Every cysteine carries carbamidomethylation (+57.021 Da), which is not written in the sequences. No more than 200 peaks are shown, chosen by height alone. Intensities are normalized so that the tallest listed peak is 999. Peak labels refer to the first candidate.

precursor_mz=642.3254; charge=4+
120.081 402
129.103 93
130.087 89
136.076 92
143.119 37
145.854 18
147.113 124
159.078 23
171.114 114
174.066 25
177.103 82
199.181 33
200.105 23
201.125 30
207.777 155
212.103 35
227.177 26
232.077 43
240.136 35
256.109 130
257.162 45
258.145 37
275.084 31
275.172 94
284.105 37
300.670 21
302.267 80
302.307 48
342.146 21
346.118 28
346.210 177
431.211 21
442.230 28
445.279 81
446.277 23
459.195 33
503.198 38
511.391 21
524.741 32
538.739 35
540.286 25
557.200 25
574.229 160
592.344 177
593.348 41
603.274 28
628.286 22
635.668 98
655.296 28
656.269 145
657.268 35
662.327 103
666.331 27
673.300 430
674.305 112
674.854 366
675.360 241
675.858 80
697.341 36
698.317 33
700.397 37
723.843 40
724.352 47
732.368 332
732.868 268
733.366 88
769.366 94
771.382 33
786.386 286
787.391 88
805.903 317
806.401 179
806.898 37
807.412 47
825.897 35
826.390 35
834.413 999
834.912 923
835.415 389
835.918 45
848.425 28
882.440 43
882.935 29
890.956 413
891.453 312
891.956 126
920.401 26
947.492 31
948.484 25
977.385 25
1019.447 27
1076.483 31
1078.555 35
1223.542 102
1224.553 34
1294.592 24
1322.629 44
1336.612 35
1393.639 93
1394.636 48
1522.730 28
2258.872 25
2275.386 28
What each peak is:
mz,ion
147.113,y1
275.172,y2
346.210,y3
445.279,y4
592.344,y5
674.854,y12(2+)
732.368,y13(2+)
805.903,y14(2+)
834.413,y15(2+)
890.956,y16(2+)
947.492,y17(2+)
232.077,b2
346.118,b3
574.229,b5
673.300,b6
786.386,b7
129.103,y1-18
130.087,y1-17
257.162,y2-18
258.145,y2-17
666.331,y12-17(2+)
825.897,y15-17(2+)
557.200,b5-17
655.296,b6-18
656.269,b6-17
769.366,b7-17
882.440,b8-17
143.119,LG-28 internal
171.114,LG internal
199.181,IL-28 internal
200.105,AQ internal
227.177,IL internal
442.230,NLDV internal
120.081,imm(F)
593.348,y5 iso1
657.268,b6-17 iso1
674.305,b6 iso1
675.360,y12(2+) iso1
675.858,y12(2+) iso2
732.868,y13(2+) iso1
733.366,y13(2+) iso2
787.391,b7 iso1
806.401,y14(2+) iso1
806.898,y14(2+) iso2
834.912,y15(2+) iso1
835.415,y15(2+) iso2
835.918,y15(2+) iso3
891.453,y16(2+) iso1
891.956,y16(2+) iso2
Candidates:
1. ACNLDVILGFDGSRDQNVFVAQK	0.99
Modified residues: only the fixed ones
Formula: C111H176N32O36S
Calculated mass: 2565.2646 Da
Share of listed intensity explained: 78%
Protein: Collagen alpha-3(VI) chain (COL6A3, P12111)
Position in protein: 1834-1856

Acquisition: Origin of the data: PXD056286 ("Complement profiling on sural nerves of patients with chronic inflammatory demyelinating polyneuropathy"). Sample species: Homo sapiens. Recorded for this sample: material: sural nerve. Cleavage enzyme: trypsin. Instrument: Q Exactive HF (fragmentation by HCD).